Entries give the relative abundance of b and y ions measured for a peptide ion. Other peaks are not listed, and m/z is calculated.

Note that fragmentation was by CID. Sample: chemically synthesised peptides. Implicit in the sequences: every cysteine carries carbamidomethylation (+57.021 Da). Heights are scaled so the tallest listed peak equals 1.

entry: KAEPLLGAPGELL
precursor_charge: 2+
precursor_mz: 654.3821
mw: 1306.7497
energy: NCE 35
mz: [245.186, 329.182, 355.216, 426.235, 528.303, 532.293, 539.319, 588.835, 599.340, 709.424, 769.445, 780.461, 934.536, 979.582, 1063.578, 1108.625, 1176.662]
intensity: [0.090, 0.080, 0.010, 0.020, 1.000, 0.100, 0.080, 0.760, 0.070, 0.070, 0.080, 0.810, 0.010, 0.150, 0.310, 0.010, 0.020]
assignment: ["y2", "b3", "b7^2", "b4", "y5", "b11^2", "b5", "b12^2", "y6", "b7", "y8", "b8", "b10", "y10", "b11", "y11", "b12"]

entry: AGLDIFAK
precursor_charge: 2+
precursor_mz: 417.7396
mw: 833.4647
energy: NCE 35
mz: [129.066, 147.113, 218.150, 242.150, 353.710, 357.177, 365.218, 382.221, 470.261, 478.302, 593.329, 617.329, 688.366, 706.413, 763.435]
intensity: [0.110, 0.060, 0.090, 0.200, 0.770, 0.180, 0.250, 0.110, 0.100, 0.270, 1.000, 0.080, 0.100, 0.620, 0.300]
assignment: ["b2", "y1", "y2", "b3", "y6^2", "b4", "y3", "y7^2", "b5", "y4", "y5", "b6", "b7", "y6", "y7"]

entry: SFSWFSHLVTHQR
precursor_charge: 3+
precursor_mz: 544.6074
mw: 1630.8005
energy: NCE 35
mz: [235.108, 322.140, 440.236, 445.751, 489.267, 562.802, 640.353, 655.841, 699.357]
intensity: [0.050, 0.010, 0.010, 0.020, 0.050, 0.120, 0.010, 0.110, 1.000]
assignment: ["b2", "b3", "y3", "y7^2", "y8^2", "y9^2", "y5", "y10^2", "y11^2"]

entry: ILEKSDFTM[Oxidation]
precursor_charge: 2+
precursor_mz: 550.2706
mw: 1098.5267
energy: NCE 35
mz: [166.053, 227.175, 267.101, 343.690, 356.218, 372.665, 414.169, 417.224, 437.187, 467.748, 484.313, 493.729, 529.196, 571.345, 616.228, 686.372, 744.323, 833.440, 873.366, 934.488, 986.450]
intensity: [0.180, 0.430, 0.220, 0.010, 0.180, 0.020, 0.050, 0.050, 0.040, 0.080, 0.100, 0.150, 0.050, 0.050, 0.070, 0.070, 0.300, 0.210, 1.000, 0.390, 0.100]
assignment: ["y1", "b2", "y2", "b6^2", "b3", "y6^2", "y3", "b7^2", "y7^2", "b8^2", "b4", "y8^2", "y4", "b5", "y5", "b6", "y6", "b7", "y7", "b8", "y8"]

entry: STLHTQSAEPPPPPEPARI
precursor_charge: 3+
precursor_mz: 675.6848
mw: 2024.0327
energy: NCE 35
mz: [439.230, 487.277, 526.754, 535.803, 575.280, 585.336, 600.325, 623.807, 635.843, 682.388, 779.441, 785.381, 826.405, 876.494, 955.448, 973.547, 1052.501, 1070.599]
intensity: [0.070, 0.100, 0.050, 1.000, 0.060, 0.010, 0.050, 0.070, 0.030, 0.010, 0.030, 0.010, 0.020, 0.040, 0.420, 0.030, 0.030, 0.010]
assignment: ["b4", "y9^2", "b10^2", "y10^2", "b11^2", "y5", "y11^2", "b12^2", "y12^2", "y6", "y7", "b15^2", "b8", "y8", "b9", "y9", "b10", "y10"]

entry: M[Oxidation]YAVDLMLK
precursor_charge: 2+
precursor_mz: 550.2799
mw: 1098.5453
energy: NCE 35
mz: [260.197, 311.106, 382.143, 391.237, 481.212, 504.321, 596.238, 619.348, 709.323, 718.417, 789.454, 840.363, 952.517, 953.447]
intensity: [0.051, 0.405, 0.405, 0.063, 0.114, 0.152, 0.063, 0.430, 0.025, 0.747, 1.000, 0.038, 0.089, 0.076]
assignment: ["y2", "b2", "b3", "y3", "b4", "y4", "b5", "y5", "b6", "y6", "y7", "b7", "y8", "b8"]

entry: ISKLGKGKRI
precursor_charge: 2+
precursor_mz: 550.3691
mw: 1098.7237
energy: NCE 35
mz: [288.203, 329.218, 386.264, 406.771, 416.298, 442.302, 450.311, 473.319, 484.822, 493.827, 499.324, 601.414, 627.419, 658.436, 684.440, 771.520, 812.535, 899.615]
intensity: [0.030, 0.040, 0.060, 0.020, 0.020, 0.160, 0.240, 0.220, 0.250, 1.000, 0.030, 0.060, 0.050, 0.420, 0.020, 0.240, 0.020, 0.030]
assignment: ["y2", "b3", "y7^2", "b8^2", "y3", "b4", "y8^2", "y4", "b9^2", "y9^2", "b5", "y5", "b6", "y6", "b7", "y7", "b8", "y8"]

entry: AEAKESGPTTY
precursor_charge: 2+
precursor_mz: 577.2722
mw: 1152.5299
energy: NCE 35
mz: [182.081, 201.087, 265.134, 272.124, 283.129, 384.177, 400.219, 436.211, 481.229, 486.735, 529.262, 538.251, 541.754, 616.294, 625.283, 673.315, 754.325, 770.368, 871.416, 882.420, 953.457, 972.463]
intensity: [0.170, 0.319, 0.043, 0.128, 0.511, 0.043, 0.192, 0.064, 0.362, 0.724, 0.213, 0.617, 0.085, 0.724, 0.170, 0.404, 0.277, 0.064, 0.809, 0.298, 1.000, 0.511]
assignment: ["y1", "b2", "b5^2", "b3", "y2", "y3", "b4", "b9^2", "y4", "b10^2", "b5", "y5", "y10^2", "b6", "y6", "b7", "y7", "b8", "b9", "y8", "y9", "b10"]

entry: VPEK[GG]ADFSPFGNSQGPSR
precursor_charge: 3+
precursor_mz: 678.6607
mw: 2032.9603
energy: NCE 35
mz: [262.151, 316.162, 326.171, 359.204, 373.183, 401.694, 416.225, 494.740, 523.754, 543.267, 544.284, 567.270, 568.309, 616.801, 631.316, 639.346, 640.805, 645.312, 702.333, 733.837, 745.359, 754.373, 802.380, 809.878, 838.389, 854.906, 886.916, 901.441, 919.427, 930.432, 949.449, 967.953, 988.473, 1046.501, 1133.533, 1232.595]
intensity: [0.010, 0.010, 0.020, 0.070, 0.010, 0.020, 0.310, 0.080, 1.000, 0.050, 0.170, 0.160, 0.020, 0.180, 0.140, 0.030, 0.050, 0.260, 0.070, 0.020, 0.180, 0.080, 0.300, 0.110, 0.060, 0.020, 0.010, 0.080, 0.020, 0.020, 0.080, 0.030, 0.380, 0.100, 0.010, 0.020]
assignment: ["y2", "y6^2", "b3", "y3", "y7^2", "y8^2", "y4", "b8^2", "y10^2", "b9^2", "y5", "y11^2", "b4", "b10^2", "y6", "b5", "y12^2", "b11^2", "b12^2", "y14^2", "y7", "b6", "y8", "b14^2", "b15^2", "y15^2", "b16^2", "b7", "y16^2", "b17^2", "y9", "y17^2", "b8", "y10", "y11", "b10"]

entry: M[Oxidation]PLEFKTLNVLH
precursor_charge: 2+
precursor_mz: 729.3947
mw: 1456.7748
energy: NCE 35
mz: [245.095, 269.161, 358.180, 368.229, 412.753, 482.272, 486.287, 487.222, 488.762, 550.809, 595.356, 607.351, 634.291, 651.860, 655.877, 696.404, 762.385, 824.499, 863.433, 971.567, 976.517, 1090.560, 1100.610, 1189.629, 1213.694, 1302.713, 1310.747]
intensity: [0.073, 0.195, 0.122, 0.073, 0.024, 0.171, 0.049, 0.268, 0.073, 0.049, 0.195, 0.390, 0.244, 0.219, 0.098, 0.512, 0.098, 0.268, 0.049, 0.537, 0.146, 0.098, 0.439, 0.293, 0.098, 1.000, 0.049]
assignment: ["b2", "y2", "b3", "y3", "y7^2", "y4", "y8^2", "b4", "b8^2", "y9^2", "y5", "y10^2", "b5", "b11^2", "y11^2", "y6", "b6", "y7", "b7", "y8", "b8", "b9", "y9", "b10", "y10", "b11", "y11"]

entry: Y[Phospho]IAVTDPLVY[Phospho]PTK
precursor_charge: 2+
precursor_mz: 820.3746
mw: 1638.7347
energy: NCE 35
mz: [345.213, 357.121, 400.701, 428.158, 449.228, 506.741, 527.227, 557.265, 588.243, 606.799, 628.274, 642.318, 687.311, 698.860, 743.301, 800.395, 840.354, 897.448, 953.438, 1012.475, 1052.506, 1113.523, 1212.591, 1283.628, 1295.536, 1392.589, 1396.712, 1493.636]
intensity: [0.140, 0.380, 0.080, 0.450, 0.030, 0.050, 0.340, 0.080, 0.550, 0.120, 0.200, 0.690, 0.250, 0.100, 0.340, 0.550, 0.030, 0.570, 0.110, 0.470, 0.450, 1.000, 0.480, 0.460, 0.160, 0.030, 0.040, 0.080]
assignment: ["y3", "b2", "y6^2", "b3", "y7^2", "y8^2", "b4", "y9^2", "y4", "y10^2", "b5", "y11^2", "y5", "y12^2", "b6", "y6", "b7", "y7", "b8", "y8", "b9", "y9", "y10", "y11", "b10", "b11", "y12", "b12"]

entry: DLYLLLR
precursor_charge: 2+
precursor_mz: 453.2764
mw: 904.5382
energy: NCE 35
mz: [175.119, 229.118, 288.203, 339.221, 392.182, 395.763, 401.287, 505.266, 514.371, 618.350, 677.434, 731.434]
intensity: [0.040, 0.310, 0.200, 0.100, 0.290, 0.020, 0.390, 0.160, 0.490, 0.150, 1.000, 0.050]
assignment: ["y1", "b2", "y2", "y5^2", "b3", "y6^2", "y3", "b4", "y4", "b5", "y5", "b6"]

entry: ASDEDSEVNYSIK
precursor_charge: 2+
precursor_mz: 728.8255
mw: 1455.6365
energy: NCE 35
mz: [260.197, 274.103, 347.229, 403.146, 510.292, 518.173, 527.756, 592.278, 605.205, 624.335, 649.791, 693.307, 723.404, 734.247, 833.316, 852.446, 939.478, 947.359, 1054.505, 1110.422, 1183.548, 1197.454, 1298.575, 1310.538]
intensity: [0.052, 0.062, 0.381, 0.144, 0.423, 0.381, 0.021, 0.021, 0.155, 1.000, 0.361, 0.103, 0.433, 0.021, 0.464, 0.464, 0.938, 0.165, 0.845, 0.402, 0.258, 0.062, 0.144, 0.175]
assignment: ["y2", "b3", "y3", "b4", "y4", "b5", "y9^2", "y10^2", "b6", "y5", "y11^2", "y12^2", "y6", "b7", "b8", "y7", "y8", "b9", "y9", "b10", "y10", "b11", "y11", "b12"]

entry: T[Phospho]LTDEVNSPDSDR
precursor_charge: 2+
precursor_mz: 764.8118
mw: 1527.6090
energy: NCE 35
mz: [290.146, 295.105, 377.178, 396.153, 445.204, 492.205, 511.180, 589.258, 617.763, 640.223, 674.305, 676.290, 739.291, 790.333, 853.334, 889.401, 940.366, 1018.444, 1037.419, 1133.471, 1152.446, 1234.518, 1239.478, 1354.505]
intensity: [0.040, 0.100, 0.110, 0.070, 0.010, 0.030, 0.040, 0.850, 0.180, 0.160, 0.020, 0.780, 0.250, 1.000, 0.140, 0.510, 0.180, 0.180, 0.010, 0.280, 0.020, 0.190, 0.010, 0.020]
assignment: ["y2", "b2", "y3", "b3", "y8^2", "y4", "b4", "y5", "y11^2", "b5", "y12^2", "y6", "b6", "y7", "b7", "y8", "b8", "y9", "b9", "y10", "b10", "y11", "b11", "b12"]